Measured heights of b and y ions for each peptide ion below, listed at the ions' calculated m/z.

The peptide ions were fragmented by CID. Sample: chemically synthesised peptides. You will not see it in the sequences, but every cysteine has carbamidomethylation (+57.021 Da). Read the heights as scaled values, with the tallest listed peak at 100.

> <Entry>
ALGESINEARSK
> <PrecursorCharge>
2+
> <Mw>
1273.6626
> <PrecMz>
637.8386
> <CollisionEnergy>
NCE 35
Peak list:
185.128[3] <b2>
234.145[4] <y2>
242.150[5] <b3>
371.193[6] <b4>
390.246[9] <y3>
409.230[2] <y7 2+>
452.746[16] <y8 2+>
458.225[4] <b5>
461.283[28] <y4>
517.267[10] <y9 2+>
521.270[2] <b10 2+>
545.778[100] <y10 2+>
564.786[3] <b11 2+>
571.309[2] <b6>
590.326[17] <y5>
602.320[25] <y11 2+>
685.352[1] <b7>
704.369[64] <y6>
814.394[4] <b8>
817.453[24] <y7>
885.431[1] <b9>
904.485[59] <y8>
1033.527[4] <y9>
1041.532[13] <b10>
1090.549[31] <y10>
1128.564[6] <b11>
//

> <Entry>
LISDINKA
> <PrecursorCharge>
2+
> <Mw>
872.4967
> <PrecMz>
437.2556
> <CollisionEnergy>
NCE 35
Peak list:
218.150[24] <y2>
227.175[9] <b2>
314.207[6] <b3>
324.172[2] <y6 2+>
332.193[2] <y3>
380.714[6] <y7 2+>
392.732[100] <b7 2+>
429.234[56] <b4>
542.318[4] <b5>
647.336[33] <y6>
656.361[24] <b6>
760.420[2] <y7>
784.456[9] <b7>
//

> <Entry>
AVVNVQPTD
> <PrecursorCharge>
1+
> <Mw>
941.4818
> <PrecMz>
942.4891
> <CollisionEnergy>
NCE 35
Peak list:
332.145[6] <y3>
384.224[11] <b4>
460.204[17] <y4>
483.293[32] <b5>
559.272[4] <y5>
611.351[100] <b6>
673.315[7] <y6>
708.404[5] <b7>
772.384[14] <y7>
809.452[24] <b8>
871.452[2] <y8>
//

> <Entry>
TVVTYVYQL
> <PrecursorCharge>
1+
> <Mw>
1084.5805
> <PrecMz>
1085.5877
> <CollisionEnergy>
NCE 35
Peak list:
401.239[2] <b4>
423.224[8] <y3>
522.292[13] <y4>
564.303[29] <b5>
663.371[100] <b6>
685.356[18] <y5>
786.403[35] <y6>
826.435[56] <b7>
885.472[21] <y7>
954.493[98] <b8>
//

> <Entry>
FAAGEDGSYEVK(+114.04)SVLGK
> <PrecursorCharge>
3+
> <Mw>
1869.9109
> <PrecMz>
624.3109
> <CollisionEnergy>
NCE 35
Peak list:
204.134[2] <y2>
219.113[12] <b2>
290.150[3] <b3>
317.218[2] <y3>
373.232[2] <y6 2+>
416.287[1] <y4>
422.766[2] <y7 2+>
476.214[2] <b5>
503.319[6] <y5>
568.819[2] <y9 2+>
591.241[2] <b6>
612.335[3] <y10 2+>
640.846[5] <y11 2+>
698.359[7] <y12 2+>
745.457[5] <y6>
762.881[4] <y13 2+>
791.391[21] <y14 2+>
826.910[100] <y15 2+>
834.399[2] <b15 2+>
844.525[2] <y7>
862.429[8] <y16 2+>
862.910[15] <b16 2+>
973.568[1] <y8>
1027.400[2] <b10>
1126.469[1] <b11>
//

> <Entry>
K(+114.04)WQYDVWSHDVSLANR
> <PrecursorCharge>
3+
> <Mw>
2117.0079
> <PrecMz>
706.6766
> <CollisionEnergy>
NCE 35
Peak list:
215.116[3] <b2 2+>
237.145[3] <y4 2+>
279.145[3] <b3 2+>
280.661[3] <y5 2+>
289.162[8] <y2>
330.195[5] <y6 2+>
360.199[15] <y3>
387.709[2] <y7 2+>
418.190[6] <b5 2+>
429.224[35] <b2>
456.238[39] <y8 2+>
467.725[8] <b6 2+>
473.283[13] <y4>
499.754[27] <y9 2+>
557.283[30] <b3>
560.315[55] <y5>
592.794[52] <y10 2+>
604.280[15] <b8 2+>
642.328[100] <y11 2+>
659.383[55] <y6>
699.842[7] <y12 2+>
720.346[7] <b4>
730.323[26] <b10 2+>
774.410[48] <y7>
779.857[21] <b11 2+>
781.373[69] <y13 2+>
823.373[19] <b12 2+>
835.373[29] <b5>
845.403[53] <y14 2+>
879.915[12] <b13 2+>
911.469[21] <y8>
915.434[12] <b14 2+>
934.442[25] <b6>
938.442[57] <y15 2+>
972.455[6] <b15 2+>
998.501[33] <y9>
1120.521[10] <b7>
1184.581[11] <y10>
1207.553[10] <b8>
1283.649[6] <y11>
//

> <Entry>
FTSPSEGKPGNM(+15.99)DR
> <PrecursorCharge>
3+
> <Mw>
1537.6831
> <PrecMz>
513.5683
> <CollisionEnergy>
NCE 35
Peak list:
249.123[13] <b2>
353.153[2] <y6 2+>
445.711[4] <y8 2+>
494.740[18] <b10 2+>
553.748[4] <y10 2+>
602.275[54] <y11 2+>
645.791[100] <y12 2+>
682.793[2] <b13 2+>
696.315[9] <y13 2+>
705.298[3] <y6>
706.304[1] <b7>
//

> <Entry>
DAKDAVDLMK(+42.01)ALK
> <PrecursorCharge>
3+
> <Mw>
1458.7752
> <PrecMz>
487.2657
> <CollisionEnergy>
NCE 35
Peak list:
147.113[11] <y1>
187.071[3] <b2>
251.173[3] <y4 2+>
260.197[24] <y2>
300.653[8] <b6 2+>
315.166[4] <b3>
316.694[14] <y5 2+>
331.234[19] <y3>
358.167[19] <b7 2+>
373.236[32] <y6 2+>
414.709[39] <b8 2+>
430.749[46] <y7 2+>
501.340[65] <y4>
515.802[2] <y9 2+>
565.282[22] <b10 2+>
573.315[2] <y10 2+>
600.299[89] <b6>
632.380[54] <y5>
637.363[5] <y11 2+>
657.342[58] <b12 2+>
672.881[100] <y12 2+>
715.326[37] <b7>
745.464[14] <y6>
828.410[21] <b8>
860.491[19] <y7>
959.559[2] <y8>
1030.597[1] <y9>
1200.593[2] <b11>
//

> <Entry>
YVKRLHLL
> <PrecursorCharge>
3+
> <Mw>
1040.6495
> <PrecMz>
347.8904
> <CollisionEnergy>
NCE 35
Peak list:
132.102[10] <y1>
245.186[9] <y2>
263.139[4] <b2>
326.219[1] <y5 2+>
330.713[2] <b5 2+>
382.245[4] <y3>
390.266[22] <y6 2+>
391.234[14] <b3>
399.243[50] <b6 2+>
439.800[25] <y7 2+>
455.785[100] <b7 2+>
//

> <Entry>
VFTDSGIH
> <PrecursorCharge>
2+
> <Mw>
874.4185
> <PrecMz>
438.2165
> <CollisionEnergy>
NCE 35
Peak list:
156.077[1] <y1>
247.144[38] <b2>
326.182[1] <y3>
348.192[5] <b3>
388.682[4] <y7 2+>
413.214[6] <y4>
463.219[2] <b4>
528.241[8] <y5>
629.289[100] <y6>
776.357[5] <y7>
//

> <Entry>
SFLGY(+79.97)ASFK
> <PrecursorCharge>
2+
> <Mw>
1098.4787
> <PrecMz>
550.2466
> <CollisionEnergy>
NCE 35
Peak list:
235.108[44] <b2>
294.181[2] <y2>
348.192[22] <b3>
381.213[2] <y3>
405.213[3] <b4>
433.196[46] <y7 2+>
452.250[7] <y4>
506.731[4] <y8 2+>
648.243[5] <b5>
695.280[9] <y5>
719.280[1] <b6>
752.302[95] <y6>
806.312[2] <b7>
865.386[100] <y7>
953.380[2] <b8>
//

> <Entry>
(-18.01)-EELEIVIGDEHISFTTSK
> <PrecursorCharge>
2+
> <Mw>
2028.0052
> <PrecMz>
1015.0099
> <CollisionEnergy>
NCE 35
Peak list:
335.193[2] <y3>
354.166[11] <b3>
436.240[4] <y4>
483.209[36] <b4>
583.309[4] <y5>
596.293[42] <b5>
611.291[2] <y11 2+>
667.833[6] <y12 2+>
670.341[19] <y6>
695.361[28] <b6>
717.367[10] <y13 2+>
773.909[11] <y14 2+>
783.425[9] <y7>
808.445[4] <b7>
838.430[3] <y15 2+>
865.467[1] <b8>
894.973[5] <y16 2+>
920.484[12] <y8>
959.494[1] <y17 2+>
1049.526[17] <y9>
1164.553[13] <y10>
1221.575[100] <y11>
1246.595[10] <b11>
1334.659[58] <y12>
1359.679[14] <b12>
1433.727[28] <y13>
1446.711[3] <b13>
1546.811[3] <y14>
1593.780[2] <b14>
1694.827[1] <b15>
1882.907[1] <b17>
//

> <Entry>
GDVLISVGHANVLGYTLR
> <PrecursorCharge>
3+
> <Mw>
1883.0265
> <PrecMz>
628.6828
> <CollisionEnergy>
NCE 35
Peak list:
272.124[8] <b3>
288.203[2] <y2>
361.713[15] <y6 2+>
385.208[10] <b4>
389.251[7] <y3>
411.248[1] <y7 2+>
468.269[2] <y8 2+>
498.292[20] <b5>
503.788[3] <y9 2+>
532.280[16] <b11 2+>
552.314[22] <y4>
572.317[20] <y10 2+>
581.814[100] <b12 2+>
585.324[5] <b6>
600.828[14] <y11 2+>
609.336[96] <y5>
638.356[8] <b13 2+>
650.362[8] <y12 2+>
666.867[18] <b14 2+>
684.393[6] <b7>
693.878[52] <y13 2+>
722.420[43] <y6>
741.414[4] <b8>
748.399[7] <b15 2+>
750.420[41] <y14 2+>
798.923[6] <b16 2+>
806.962[22] <y15 2+>
821.488[5] <y7>
855.465[1] <b17 2+>
856.496[3] <y16 2+>
878.473[4] <b9>
935.531[1] <y8>
949.510[2] <b10>
1063.553[5] <b11>
1162.621[14] <b12>
//